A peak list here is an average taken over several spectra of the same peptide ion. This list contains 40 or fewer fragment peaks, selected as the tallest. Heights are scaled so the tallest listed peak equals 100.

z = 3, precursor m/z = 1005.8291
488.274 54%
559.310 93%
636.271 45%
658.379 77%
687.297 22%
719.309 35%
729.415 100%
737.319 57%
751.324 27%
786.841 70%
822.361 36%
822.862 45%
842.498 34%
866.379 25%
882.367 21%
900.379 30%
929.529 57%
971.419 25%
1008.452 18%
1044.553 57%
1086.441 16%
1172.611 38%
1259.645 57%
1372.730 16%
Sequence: AC(cam)GFSLTYADSSLQAALSQDSLAVAGNAVK
How sure: 99%
Runners-up: none found
Molecular formula: C129H207N35O46S; Calculated monoisotopic mass: 3014.4655 Da; Cleavages seen: 15 of 29; Stretches of unproven order: A1-L6, S11-A16, G26-K30
Fragment assignments: 488.27 y5, 559.31 y6, 636.27 b6, 658.38 y7, 719.31 b7-18, 729.42 y8, 737.32 b7, 842.50 y9, 882.37 b8-18, 900.38 b8, 929.53 y10, 971.42 b9, 1044.55 y11, 1086.44 b10, 1172.61 y12, 1259.65 y13, 1372.73 y14

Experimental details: The origin of the sample is Zea mays. Fragmentation: CID.